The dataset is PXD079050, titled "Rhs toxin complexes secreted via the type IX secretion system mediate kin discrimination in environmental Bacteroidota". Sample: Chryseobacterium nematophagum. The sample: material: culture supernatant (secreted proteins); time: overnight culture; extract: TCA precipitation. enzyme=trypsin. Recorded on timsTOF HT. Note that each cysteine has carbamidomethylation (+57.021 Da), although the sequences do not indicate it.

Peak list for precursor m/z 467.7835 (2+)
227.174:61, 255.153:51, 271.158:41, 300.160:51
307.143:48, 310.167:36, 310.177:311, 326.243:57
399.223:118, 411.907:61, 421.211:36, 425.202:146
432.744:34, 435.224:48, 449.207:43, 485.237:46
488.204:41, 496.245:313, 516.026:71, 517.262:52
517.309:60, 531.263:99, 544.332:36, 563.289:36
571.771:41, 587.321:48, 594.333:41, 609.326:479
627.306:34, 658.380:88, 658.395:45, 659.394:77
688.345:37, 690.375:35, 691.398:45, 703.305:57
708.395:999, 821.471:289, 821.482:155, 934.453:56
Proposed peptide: LLVLADYK (0.99)
Modifications: none | Molecular formula: C45H75N9O12 | Theoretical neutral mass: 933.5535 Da | Error: -1.1 ppm | Order not shown by the fragments: Y7-K8
Peak assignments:
227.174:61 b_2, 255.153:51 unknown, 271.158:41 unknown, 300.160:51 unknown
307.143:48 unknown, 310.167:36 unknown, 310.177:311 y_2, 326.243:57 b_3
399.223:118 internal VLAD, 411.907:61 unknown, 421.211:36 unknown, 425.202:146 y_3
432.744:34 unknown, 435.224:48 unknown, 449.207:43 unknown, 485.237:46 unknown
488.204:41 unknown, 496.245:313 y_4, 516.026:71 unknown, 517.262:52 unknown
517.309:60 unknown, 531.263:99 unknown, 544.332:36 unknown, 563.289:36 unknown
571.771:41 unknown, 587.321:48 unknown, 594.333:41 unknown, 609.326:479 y_5
627.306:34 unknown, 658.380:88 unknown, 658.395:45 unknown, 659.394:77 unknown
688.345:37 unknown, 690.375:35 y_6-H2O, 691.398:45 unknown, 703.305:57 unknown
708.395:999 y_6, 821.471:289 unknown, 821.482:155 y_7, 934.453:56 unknown